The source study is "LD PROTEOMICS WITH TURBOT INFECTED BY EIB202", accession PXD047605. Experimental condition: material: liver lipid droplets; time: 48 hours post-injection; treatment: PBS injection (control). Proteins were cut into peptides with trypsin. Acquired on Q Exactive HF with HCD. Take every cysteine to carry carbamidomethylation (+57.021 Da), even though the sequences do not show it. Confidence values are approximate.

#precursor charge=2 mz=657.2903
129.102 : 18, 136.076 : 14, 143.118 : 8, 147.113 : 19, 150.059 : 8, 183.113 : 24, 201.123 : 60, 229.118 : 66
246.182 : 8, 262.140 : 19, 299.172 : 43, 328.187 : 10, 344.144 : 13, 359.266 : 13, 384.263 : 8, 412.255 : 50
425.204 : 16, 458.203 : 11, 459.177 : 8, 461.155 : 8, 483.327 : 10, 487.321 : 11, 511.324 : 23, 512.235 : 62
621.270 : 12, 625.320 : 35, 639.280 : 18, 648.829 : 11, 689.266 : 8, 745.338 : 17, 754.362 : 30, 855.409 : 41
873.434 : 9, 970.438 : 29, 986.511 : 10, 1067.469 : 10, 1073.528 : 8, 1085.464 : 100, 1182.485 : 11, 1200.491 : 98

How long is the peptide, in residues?
Its length is 11 residues.

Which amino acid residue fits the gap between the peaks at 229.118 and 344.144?
Between the peaks lies a gap of 115.026, matching aspartate (D), for which the residue mass is 115.027.

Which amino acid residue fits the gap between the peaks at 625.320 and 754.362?
Measured gap 129.042 versus residue mass 129.043: a match to glutamate (E).

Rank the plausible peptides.
LDDDTEISYDK
Match confidence: 0.99

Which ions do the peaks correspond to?
y1 at 147.113; y2 at 262.140; y3 at 425.204; y4 at 512.235; y5 at 625.320; y6 at 754.362; y7 at 855.409; y8 at 970.438; y9 at 1085.464; y10 at 1200.491; b2 at 229.118; b3 at 344.144; b4 at 459.177; b6 at 689.266; y1-H2O at 129.102; y10-H2O at 1182.485; a2 at 201.123; internal DDTE at 461.155; Y immonium at 136.076

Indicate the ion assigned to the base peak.
The signal at m/z 1085.464 is annotated y9: the last 9 residues (DDTEISYDK), charge 1+.

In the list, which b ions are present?
b2, b3, b4 and b6.